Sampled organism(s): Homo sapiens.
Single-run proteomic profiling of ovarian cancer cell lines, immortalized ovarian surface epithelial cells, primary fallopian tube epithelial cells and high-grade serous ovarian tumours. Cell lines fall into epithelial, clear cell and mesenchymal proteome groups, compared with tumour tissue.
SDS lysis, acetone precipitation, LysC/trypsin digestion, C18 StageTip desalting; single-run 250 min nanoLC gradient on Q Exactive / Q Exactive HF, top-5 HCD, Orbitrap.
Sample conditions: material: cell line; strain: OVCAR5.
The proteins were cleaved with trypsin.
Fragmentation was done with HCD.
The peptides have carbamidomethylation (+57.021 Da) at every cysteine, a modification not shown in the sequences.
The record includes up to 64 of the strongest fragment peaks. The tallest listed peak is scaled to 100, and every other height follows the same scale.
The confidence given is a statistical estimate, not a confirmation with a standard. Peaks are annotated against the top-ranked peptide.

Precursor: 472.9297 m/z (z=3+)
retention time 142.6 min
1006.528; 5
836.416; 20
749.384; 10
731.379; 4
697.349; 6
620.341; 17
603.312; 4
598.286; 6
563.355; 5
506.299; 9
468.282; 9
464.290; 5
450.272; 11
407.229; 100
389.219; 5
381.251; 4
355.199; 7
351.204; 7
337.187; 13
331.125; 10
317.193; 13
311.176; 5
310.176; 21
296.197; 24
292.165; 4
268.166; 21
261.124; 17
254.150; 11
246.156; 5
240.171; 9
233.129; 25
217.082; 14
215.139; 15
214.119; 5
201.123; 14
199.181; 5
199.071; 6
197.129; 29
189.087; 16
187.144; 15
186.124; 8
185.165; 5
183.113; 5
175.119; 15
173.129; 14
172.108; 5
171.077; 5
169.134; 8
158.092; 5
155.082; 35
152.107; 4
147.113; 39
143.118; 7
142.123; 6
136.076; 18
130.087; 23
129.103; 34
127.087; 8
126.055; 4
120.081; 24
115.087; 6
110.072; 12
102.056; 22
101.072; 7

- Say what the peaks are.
  y1: 147.113
y2: 310.176
y3: 407.229
y4: 506.299
y5: 620.341
y6: 749.384
y7: 836.416
y9: 1006.528
b2: 215.139
b5: 468.282
y1-H2O: 129.103
y1-NH3: 130.087
y2-H2O: 292.165
y3-H2O: 389.219
y5-NH3: 603.312
y6-H2O: 731.379
b2-H2O: 197.129
b3-H2O: 296.197
b5-H2O: 450.272
b6-H2O: 563.355
a2: 187.144
internal PG-CO: 127.087
internal PG: 155.082
internal TV-CO: 173.129
internal TV-H2O: 183.113
internal NV-CO: 186.124
internal SE-CO: 189.087
internal SE-H2O: 199.071
internal TV: 201.123
internal NV: 214.119
internal SE: 217.082
internal PY-CO: 233.129
internal VPG: 254.150
internal PY: 261.124
internal PGL: 268.166
internal SEN: 331.125
internal TVPG: 355.199
internal PGLSEN: 598.286
E immonium: 102.056
Y immonium: 136.076

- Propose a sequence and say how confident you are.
  LTVPGLSENVPYK
Certainty: 0.99
Competing matches: nothing close

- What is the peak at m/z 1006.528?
  For m/z 1006.528, the assignment is y9: the last 9 residues (GLSENVPYK), charge 1+.